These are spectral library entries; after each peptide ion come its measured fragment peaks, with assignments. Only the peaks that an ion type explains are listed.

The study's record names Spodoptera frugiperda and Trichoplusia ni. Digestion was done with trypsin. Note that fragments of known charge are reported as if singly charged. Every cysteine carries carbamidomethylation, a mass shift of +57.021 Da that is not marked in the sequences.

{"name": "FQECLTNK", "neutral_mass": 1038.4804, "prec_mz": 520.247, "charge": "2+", "mz_array": [120.081,129.102,130.087,133.043,147.113,187.144,197.129,215.139,216.099,240.098,244.129,258.109,259.108,261.156,272.070,276.135,290.081,344.195,345.175,357.159,362.204,375.170,385.155,403.162,405.175,475.289,635.320,746.346,764.361,874.407,875.393,892.419], "intensity_array": [100,23,8,6,12,3,2,3,1,2,4,4,10,11,4,10,5,1,3,2,13,2,2,2,1,4,6,4,12,5,8,3], "ion": ["F immonium","y1-H2O","y1-NH3","C(cam) immonium","y1","internal LT-CO","internal LT-H2O","internal LT","internal TN","internal QE-H2O","y2-NH3","internal QE","b2-NH3","y2","internal EC-H2O","b2","internal EC","y3-H2O","y3-NH3","internal CLT-H2O","y3","internal CLT","internal ECL-H2O","internal ECL","b3","y4","y5","y6-H2O","y6","y7-H2O","y7-NH3","y7"]}
Estimated confidence: secure, 99%

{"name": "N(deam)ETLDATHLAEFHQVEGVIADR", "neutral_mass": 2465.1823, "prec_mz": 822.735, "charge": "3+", "mz_array": [110.072,120.081,158.093,175.119,185.129,187.072,187.144,197.129,215.139,217.081,223.156,228.134,229.120,239.115,245.076,251.151,328.113,346.123,361.185,413.197,423.237,425.177,441.196,474.268,484.759,562.294,630.360,635.826,759.404,792.410,841.426,858.470,860.943,968.501,969.498,986.522,1004.495,1123.574,1196.548,1270.661,1343.634,1399.695,1470.730,1821.928], "intensity_array": [100,55,5,91,15,7,40,8,17,32,6,6,16,6,50,13,34,28,9,5,5,17,7,8,7,15,45,6,51,9,17,70,7,6,19,62,23,24,6,23,21,23,39,14], "ion": ["H immonium","F immonium","y1-NH3","y1","internal LA","internal DA","internal TL-CO","internal TL-H2O","internal TL","a2","internal HL-CO","internal QV","y4-NH3(2+)","internal TH","b2","internal HL","b3-H2O","b3","y3","internal FHQ","internal ATHL","internal DATH","b4-H2O","y4","y9-H2O(2+)","y10(2+)","y6","y11(2+)","y7","y14(2+)","y8-NH3","y8","y15(2+)","y9-H2O","y9-NH3","y9","y18(2+)","y10","b11","y11","b12","y12","y13","y16"]}
Estimated confidence: probable, 95%

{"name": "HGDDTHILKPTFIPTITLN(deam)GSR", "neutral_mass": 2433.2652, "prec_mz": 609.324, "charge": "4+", "mz_array": [110.072,120.081,158.092,171.113,175.119,181.097,187.144,195.089,197.128,199.108,199.181,201.123,215.139,227.175,229.117,239.115,310.113,319.172,346.176,417.170,425.142,434.199,459.260,526.188,547.286,630.318,635.251,648.331,663.247,681.842,738.390,748.332,761.417,776.332,828.432,862.460,889.412,941.509,959.516,1197.593,1344.666], "intensity_array": [100,77,7,28,39,33,47,10,24,29,19,20,19,10,11,7,8,91,15,11,28,66,8,11,37,6,13,60,58,15,11,10,31,41,7,25,27,9,55,15,9], "ion": ["H immonium","F immonium","y1-NH3","internal PT-CO","y1","internal PT-H2O","internal TI-CO","b2","internal TI-H2O","internal PT","internal IL-CO","internal LN(deam)-CO","internal TI","internal IL","internal LN(deam)","internal TH","b3","y3","internal PTF","y4-NH3","b4","y4","internal PTFI","b5","y5","y6-H2O","a6","y6","b6","b12(2+)","b13(2+)","a7","y7","b7","b15-H2O(2+)","y8","b8","y9-H2O","y9","b11-H2O","b12-H2O"]}
Estimated confidence: secure, 99%

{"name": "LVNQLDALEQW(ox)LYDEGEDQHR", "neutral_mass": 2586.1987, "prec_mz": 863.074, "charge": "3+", "mz_array": [110.072,136.076,157.134,175.119,185.130,185.165,187.072,213.160,214.119,215.139,229.118,240.098,242.149,243.110,243.134,258.109,300.156,312.178,327.203,331.139,342.176,356.192,429.200,438.239,440.237,455.262,471.219,538.238,555.261,568.348,573.269,684.301,737.383,741.325,754.413,852.357,870.369,968.368,985.395,1130.447,1131.425,1148.461,1261.545,1445.608,1463.620,1573.657,1591.672,1720.726,2019.882], "intensity_array": [10,32,7,42,7,83,10,36,6,11,8,12,4,57,11,9,26,14,11,8,7,14,9,4,51,13,9,3,28,5,4,6,5,49,5,18,50,4,64,4,3,100,46,79,21,12,6,7,5], "ion": ["H immonium","Y immonium","internal AL-CO","y1","internal AL","a2","internal DA","b2","internal VN","internal LE-CO","internal LD","internal EQ-H2O","internal QL","internal NQ","internal LE","internal EQ","internal LDA","y2","b3","internal QW(ox)","internal VNQ","internal NQL","internal DALE","b4-NH3","y3","b4","internal NQLD","y4-NH3","y4","b5","internal LEQW(ox)","y5","b7-NH3","y6","b7","y7-H2O","y7","y8-NH3","y8","y9-H2O","y9-NH3","y9","y10","y11-H2O","y11","y12-H2O","y12","y13","y16"]}
Estimated confidence: probable, 90%

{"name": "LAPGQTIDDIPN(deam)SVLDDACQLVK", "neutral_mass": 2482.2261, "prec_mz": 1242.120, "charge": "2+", "mz_array": [129.102,130.086,147.113,226.118,246.181,283.140,326.172,344.147,354.176,384.188,445.194,487.326,497.271,568.305,612.299,627.301,647.357,718.389,730.350,833.422,911.449,948.446,1061.527,1160.586,1247.631,1362.655,1441.692,1459.711,1572.780,1687.820,1802.842], "intensity_array": [9,6,8,3,5,51,9,2,3,21,3,3,8,3,26,6,6,17,2,16,2,5,3,3,34,14,25,100,2,3,5], "ion": ["y1-H2O","y1-NH3","y1","internal APG","y2","internal PGQ","internal DIP","internal IDD","internal APGQ","internal PGQT","internal TIDD","y4","internal PGQTI","b6","internal PGQTID","internal PN(deam)SVLD","y5","y6","y13(2+)","y7","b9","y8","y9","y10","y11","y12","y13-H2O","y13","y14","y15","y16"]}
Estimated confidence: secure, 99%

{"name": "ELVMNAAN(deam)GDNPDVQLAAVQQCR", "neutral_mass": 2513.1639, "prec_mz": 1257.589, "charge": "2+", "mz_array": [158.092,175.119,186.087,203.121,212.103,213.087,213.160,215.139,225.124,228.135,231.116,243.134,244.094,246.091,257.125,312.155,317.126,324.192,335.150,342.202,345.159,372.151,388.164,416.198,440.213,446.181,455.237,463.208,553.301,569.279,570.259,573.257,574.242,587.286,591.267,624.339,640.313,658.325,684.345,690.335,712.340,729.361,744.350,761.372,815.383,832.409,928.475,945.493,1056.528,1073.553,1172.621,1270.623,1287.647,1367.677,1384.701,1481.719,1498.743,1613.773,1670.790,1767.793,1785.818,1838.838,1856.860,1927.897], "intensity_array": [5,20,10,4,2,5,3,22,7,2,5,49,2,18,7,5,23,20,21,33,9,7,4,5,10,7,5,26,4,4,12,6,10,3,75,3,20,9,2,48,4,2,3,69,3,66,2,46,9,61,47,3,9,6,100,5,36,7,32,2,23,2,17,4], "ion": ["y1-NH3","y1","internal NA","internal VM-CO","internal NP","internal PD","internal LV","a2","b2-H2O","internal VQ","internal VM","b2","internal AN(deam)G","internal MN","internal QQ","internal PDV","internal MNA","b3-H2O","y2","b3","internal VMN","internal NAAN(deam)","internal MNAA","internal VMNA","internal PDVQ","y3-NH3","b4-H2O","y3","internal PDVQL","b5-H2O","b5-NH3","y4-H2O","y4-NH3","b5","y4","internal PDVQLA","b6-H2O","b6","y12-NH3(2+)","y5","b7-NH3","b7","y6-NH3","y6","y7-NH3","y7","y8-NH3","y8","y9-NH3","y9","y10","y11-NH3","y11","y12-NH3","y12","y13-NH3","y13","y14","y15","y16-H2O","y16","y17-H2O","y17","y18"]}
Estimated confidence: secure, 99%